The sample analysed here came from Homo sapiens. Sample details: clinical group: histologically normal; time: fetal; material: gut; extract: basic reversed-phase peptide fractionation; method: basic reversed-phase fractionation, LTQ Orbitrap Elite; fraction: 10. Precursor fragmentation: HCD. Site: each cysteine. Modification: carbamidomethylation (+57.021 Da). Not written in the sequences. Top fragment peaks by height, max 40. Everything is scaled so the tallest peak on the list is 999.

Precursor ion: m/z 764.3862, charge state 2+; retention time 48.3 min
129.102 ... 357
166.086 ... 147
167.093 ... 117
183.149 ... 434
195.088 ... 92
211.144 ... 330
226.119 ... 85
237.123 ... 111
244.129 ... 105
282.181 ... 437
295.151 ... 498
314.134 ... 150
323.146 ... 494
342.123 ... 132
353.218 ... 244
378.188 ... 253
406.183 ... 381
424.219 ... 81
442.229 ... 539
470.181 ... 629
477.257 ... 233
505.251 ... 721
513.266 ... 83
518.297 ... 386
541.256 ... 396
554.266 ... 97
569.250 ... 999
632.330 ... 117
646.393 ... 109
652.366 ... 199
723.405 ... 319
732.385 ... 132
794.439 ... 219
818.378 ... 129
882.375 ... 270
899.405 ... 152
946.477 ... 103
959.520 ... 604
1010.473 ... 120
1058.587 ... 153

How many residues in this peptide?
Number of residues: 15.

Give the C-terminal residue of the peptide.
That is phenylalanine (F).

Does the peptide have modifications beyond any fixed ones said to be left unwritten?
Yes, modified as follows: oxidation on M5.

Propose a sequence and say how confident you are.
  GAGHM(ox)VPTDKPLAAF - 99%

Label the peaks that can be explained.
166.086,y_1 +F
237.123,y_2 +A
518.297,y_5 +PLA
646.393,y_6 +K
959.520,y_9 +PTD
1058.587,y_10 +V
323.146,b_4
470.181,b_5 +M(ox)
569.250,b_6 +V
882.375,b_9 +PTD
1010.473,b_10 +K
554.266,b_11 2+ +P
406.183,b_5-CH4SO
505.251,b_6-CH4SO
818.378,b_9-CH4SO
946.477,b_10-CH4SO
295.151,a_4
541.256,a_6
732.385,precursor-CH4SO 2+
282.181,int PLA
314.134,int PTD
342.123,int GHM(ox)
353.218,int PLAA
442.229,int PTDK
652.366,int PTDKPL

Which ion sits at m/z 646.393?
Peak m/z 646.393 -> y_6: the last 6 residues (KPLAAF), charge 1+.

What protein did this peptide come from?
Lysosomal protective protein (CTSA, P10619), residues 454 to 468.

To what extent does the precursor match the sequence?
The computed m/z is 764.3849; the error is therefore +1.8 ppm.